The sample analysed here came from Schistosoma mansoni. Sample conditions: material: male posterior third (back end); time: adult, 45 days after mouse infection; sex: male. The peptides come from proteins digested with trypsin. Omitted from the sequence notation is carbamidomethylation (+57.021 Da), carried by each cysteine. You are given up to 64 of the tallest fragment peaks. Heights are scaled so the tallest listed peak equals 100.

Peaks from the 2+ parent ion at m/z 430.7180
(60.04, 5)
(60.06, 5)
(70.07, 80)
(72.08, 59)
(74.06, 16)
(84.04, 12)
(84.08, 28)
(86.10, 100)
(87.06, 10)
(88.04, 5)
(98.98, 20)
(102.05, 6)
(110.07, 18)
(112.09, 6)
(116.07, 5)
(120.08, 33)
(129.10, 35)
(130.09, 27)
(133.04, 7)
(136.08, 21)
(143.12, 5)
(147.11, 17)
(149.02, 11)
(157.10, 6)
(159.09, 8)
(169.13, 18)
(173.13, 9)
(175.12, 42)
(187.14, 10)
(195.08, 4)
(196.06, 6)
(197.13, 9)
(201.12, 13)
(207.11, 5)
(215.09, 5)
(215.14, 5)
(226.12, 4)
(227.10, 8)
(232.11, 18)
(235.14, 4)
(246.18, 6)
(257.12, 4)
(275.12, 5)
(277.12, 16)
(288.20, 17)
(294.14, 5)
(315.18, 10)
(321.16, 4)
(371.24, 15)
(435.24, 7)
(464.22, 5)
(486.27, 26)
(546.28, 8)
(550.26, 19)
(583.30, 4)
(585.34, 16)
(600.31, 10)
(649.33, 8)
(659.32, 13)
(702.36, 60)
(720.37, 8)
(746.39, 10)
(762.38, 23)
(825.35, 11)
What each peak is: P immonium (70.07) | V immonium (72.08) | L/I immonium (86.10) | a1 (87.06) | D immonium (88.04) | R-NH3 immonium (112.09) | y1 (175.12) | b2-NH3 (195.08) | y2 (288.20) | b3-NH3 (294.14) | y3-CH4SO (371.24) | y3 (435.24) | y4-CH4SO (486.27) | y4 (550.26) | y5-CH4SO (585.34) | y5 (649.33)
Plausible peptides:
* NPVDM[Oxidation]LR: 99%
Modifications: oxidation on M5 | Calculated mass: 859.4222 Da | Precursor mass error: -0.9 ppm | Matched intensity: 41% | From protein: ATP synthase f chain, mitochondrial-related (G4LVE7) | Residues: 50-56 | Organism: Schistosoma mansoni